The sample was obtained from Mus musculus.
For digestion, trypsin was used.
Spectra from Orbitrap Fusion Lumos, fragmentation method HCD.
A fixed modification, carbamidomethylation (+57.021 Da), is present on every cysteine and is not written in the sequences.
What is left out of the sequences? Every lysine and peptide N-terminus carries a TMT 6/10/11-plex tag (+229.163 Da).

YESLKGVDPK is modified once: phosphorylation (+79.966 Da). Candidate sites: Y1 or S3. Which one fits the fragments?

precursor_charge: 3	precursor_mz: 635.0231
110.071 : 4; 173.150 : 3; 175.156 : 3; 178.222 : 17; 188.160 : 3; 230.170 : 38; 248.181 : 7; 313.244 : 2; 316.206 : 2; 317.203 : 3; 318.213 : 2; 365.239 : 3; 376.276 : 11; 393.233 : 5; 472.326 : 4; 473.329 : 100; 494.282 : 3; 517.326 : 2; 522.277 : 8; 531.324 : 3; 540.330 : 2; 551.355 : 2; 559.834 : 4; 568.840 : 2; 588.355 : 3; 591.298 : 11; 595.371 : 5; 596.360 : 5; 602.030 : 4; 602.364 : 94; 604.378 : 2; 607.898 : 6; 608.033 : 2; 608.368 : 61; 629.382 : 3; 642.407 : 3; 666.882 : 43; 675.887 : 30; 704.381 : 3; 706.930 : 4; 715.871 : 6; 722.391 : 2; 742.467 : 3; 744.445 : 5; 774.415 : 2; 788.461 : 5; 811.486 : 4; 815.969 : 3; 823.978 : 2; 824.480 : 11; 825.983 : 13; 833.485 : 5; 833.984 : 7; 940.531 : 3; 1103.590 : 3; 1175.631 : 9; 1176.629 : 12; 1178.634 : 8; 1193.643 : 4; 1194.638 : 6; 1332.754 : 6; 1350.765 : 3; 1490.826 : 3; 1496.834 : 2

Take b1 at 393.233 and b2 at 522.277: this evidence fits S3 and not Y1. Position of the modification: S3. Written out: YES(+79.97)LKGVDPK.

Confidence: near certain, 99%
Marked peaks: 230.170: whole tag; 365.239: a1; 376.276: y1; 393.233: b1; 473.329: y2; 494.282: a2; 522.277: b2; 531.324: b5-H3PO4++; 551.355: y6++; 559.834: b6-H3PO4++; 588.355: y3; 591.298: b3-H3PO4; 602.364: precursor-H3PO4+++; 607.898: y7++; 629.382: int KGVD; 642.407: y8-H3PO4++; 666.882: b8-H3PO4++; 704.381: b4-H3PO4; 706.930: y9-H3PO4++; 715.871: b8++; 744.445: y5; 1332.754: b8-H3PO4